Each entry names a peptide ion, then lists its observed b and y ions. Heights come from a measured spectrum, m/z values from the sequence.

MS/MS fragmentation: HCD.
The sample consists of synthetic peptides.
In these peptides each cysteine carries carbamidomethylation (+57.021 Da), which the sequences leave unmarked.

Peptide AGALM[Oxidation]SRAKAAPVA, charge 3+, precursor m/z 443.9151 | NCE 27
129.0659 26 b2
189.1234 2 y2
200.1030 10 b3
286.1761 21 y3
313.1870 2 b4
357.2133 5 y4
435.7614 2 y9^2+
451.7475 1 b9^2+
460.2224 1 b5
487.2660 8 b10^2+
509.2791 9 y10^2+
522.7845 16 b11^2+
565.8212 30 y11^2+
601.3397 46 y12^2+
620.8452 13 b13^2+
629.8505 100 y13^2+
703.3556 2 b7
902.4877 2 b9
973.5248 9 b10
1044.5619 1 b11

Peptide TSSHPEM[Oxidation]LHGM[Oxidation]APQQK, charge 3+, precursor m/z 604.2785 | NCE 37
147.1128 34 y1
189.0870 15 b2
275.1714 25 y2
413.1779 100 b4
456.7214 11 y8^2+
500.2827 44 y4
518.7295 14 b9^2+
547.2402 17 b10^2+
571.3198 12 y5
620.7579 40 b11^2+
639.2733 13 b6
656.2764 40 b12^2+
699.8289 33 y12^2+
718.3552 8 y6
775.3767 25 y7
786.3087 22 b7
899.3928 33 b8
912.4356 12 y8

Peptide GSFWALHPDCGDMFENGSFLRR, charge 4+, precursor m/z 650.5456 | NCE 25
145.0608 7 b2
175.1190 3 y1
292.1292 3 b3
400.1979 1 b7^2+
425.2381 2 y7^2+
478.2085 4 b4
489.7594 1 y8^2+
549.2456 3 b5
563.2936 2 y9^2+
600.9313 14 y15^3+
628.8138 7 y10^2+
662.3297 2 b6
684.3123 14 y17^3+
686.3273 2 y11^2+
707.9913 75 y18^3+
714.8381 2 y12^2+
770.0177 100 y19^3+
794.8534 3 y13^2+
799.3886 4 b7
819.0405 25 y20^3+
852.3669 3 y14^2+
900.8932 28 y15^2+
969.4227 3 y16^2+

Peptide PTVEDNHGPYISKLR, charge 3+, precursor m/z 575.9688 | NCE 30
175.1190 18 y1
199.1077 36 b2
288.2030 5 y2
298.1761 5 b3
397.1774 14 b7^2+
416.2980 5 y3
425.6881 23 b8^2+
427.2187 3 b4
438.7687 9 y7^2+
467.2794 15 y8^2+
503.3300 26 y4
535.8089 15 y9^2+
542.2457 12 b5
555.7462 6 b10^2+
592.8304 26 y10^2+
616.4141 13 y5
650.3439 18 y11^2+
655.8042 5 b12^2+
656.2886 7 b6
714.8651 46 y12^2+
764.3994 97 y13^2+
779.4774 7 y6
793.3475 5 b7
814.9232 100 y14^2+
850.3690 5 b8
876.5302 37 y7
933.5516 53 y8
1070.6106 6 y9

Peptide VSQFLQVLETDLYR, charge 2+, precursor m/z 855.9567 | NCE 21
175.1190 15 y1
187.1077 2 b2
315.1663 16 b3
338.1823 17 y2
451.2664 9 y3
462.2347 26 b4
566.2933 20 y4
568.8010 1 y9^2+
575.3188 43 b5
625.3430 1 y10^2+
667.3409 38 y5
698.8772 3 y11^2+
703.3774 37 b6
762.9065 34 y12^2+
796.3835 66 y6
802.4457 52 b7
806.4225 11 y13^2+
909.4677 100 y7
915.5298 30 b8
1008.5360 59 y8
1044.5724 15 b9
1136.5946 71 y9
1145.6201 5 b10
1249.6787 33 y10
1260.6471 4 b11
1373.7311 5 b12
1396.7471 23 y11
1524.8057 1 y12
1536.7944 4 b13
1611.8376 1 y13

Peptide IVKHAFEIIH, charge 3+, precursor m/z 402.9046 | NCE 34
156.0768 100 y1
191.6261 1 y3^2+
213.1598 3 b2
239.6604 1 b4^2+
269.1608 20 y2
329.6816 1 y5^2+
348.7132 1 b6^2+
382.2449 5 y3
413.2345 2 b7^2+
433.7296 25 y7^2+
478.3136 1 b4
497.7771 4 y8^2+
511.2875 6 y4
547.3113 2 y9^2+
549.3508 1 b5
658.3559 6 y5
729.3930 9 y6
825.4617 4 b7
866.4519 5 y7
938.5458 2 b8

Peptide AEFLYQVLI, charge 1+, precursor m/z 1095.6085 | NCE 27
201.0870 18 b2
348.1554 100 b3
461.2395 96 b4
624.3028 61 b5
752.3614 67 b6
851.4298 87 b7
964.5139 21 b8

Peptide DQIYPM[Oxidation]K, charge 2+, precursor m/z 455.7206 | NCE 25
147.1128 12 y1
244.0928 96 b2
277.6358 2 y4^2+
294.1482 11 y2
357.1768 14 b3
391.2010 100 y3
398.2071 2 y6^2+
520.2402 4 b4
554.2643 76 y4
667.3484 73 y5
795.4069 1 y6

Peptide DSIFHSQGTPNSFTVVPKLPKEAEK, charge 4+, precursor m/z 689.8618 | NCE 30
147.1128 8 y1
203.0663 15 b2
276.1554 4 y2
316.1503 4 b3
347.1925 6 y3
351.1951 4 y6^2+
407.7371 4 y7^2+
408.1878 2 b7^2+
436.6985 6 b8^2+
463.2187 3 b4
476.2351 3 y4
487.2223 15 b9^2+
520.3110 60 y9^2+
569.8452 19 y10^2+
595.3366 100 y16^3+
600.2776 12 b5
619.3793 14 y11^2+
629.0192 2 y17^3+
636.2862 5 b12^2+
669.9032 44 y12^2+
687.3097 9 b6
690.7125 3 y19^3+
701.3828 35 y6
743.4374 23 y13^2+
765.4095 5 y21^3+
786.9534 40 y14^2+
814.4669 16 y7
843.9749 30 y15^2+
852.1270 6 y23^3+
872.3897 30 b8
892.5013 90 y16^2+
942.5618 5 y8
971.5358 4 y18^2+
973.4374 37 b9
1039.6146 64 y9
1079.0812 4 y20^2+
1138.6830 10 y10

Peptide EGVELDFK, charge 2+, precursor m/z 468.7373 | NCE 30
147.1128 31 y1
187.0713 14 b2
286.1397 4 b3
294.1812 100 y2
375.7053 3 y6^2+
409.2082 49 y3
522.2922 62 y4
651.3348 82 y5
750.4033 12 y6
807.4247 12 y7

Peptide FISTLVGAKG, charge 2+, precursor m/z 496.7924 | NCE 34
204.1343 32 y2
261.1598 38 b2
272.6763 1 y6^2+
275.1714 14 y3
332.1928 56 y4
348.1918 4 b3
431.2613 30 y5
449.2395 1 b4
544.3453 12 y6
562.3235 1 b5
645.3930 10 y7
732.4250 100 y8
845.5091 8 y9

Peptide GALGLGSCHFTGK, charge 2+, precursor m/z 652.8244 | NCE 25
129.0659 2 b2
147.1128 7 y1
204.1343 16 y2
242.1499 14 b3
299.1714 46 b4
305.1819 20 y3
412.2554 23 b5
418.6896 1 y7^2+
447.2003 7 y8^2+
452.2504 14 y4
469.2769 5 b6
503.7424 16 y9^2+
532.2531 70 y10^2+
556.3090 2 b7
588.7952 78 y11^2+
589.3093 46 y5
624.3137 8 y12^2+
716.3396 2 b8
749.3399 10 y6
836.3719 18 y7
853.3985 8 b9
893.3934 100 y8
1000.4669 10 b10
1006.4775 17 y9
1063.4989 42 y10
1101.5146 9 b11
1176.5830 4 y11

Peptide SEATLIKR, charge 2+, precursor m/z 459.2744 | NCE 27
175.1190 13 y1
217.0819 76 b2
265.1947 2 y4^2+
288.1190 19 b3
303.2139 11 y2
315.7185 12 y5^2+
351.2371 64 y6^2+
389.1667 9 b4
415.7584 14 y7^2+
416.2980 24 y3
502.2508 4 b5
529.3820 32 y4
615.3348 1 b6
630.4297 51 y5
701.4669 100 y6
830.5094 2 y7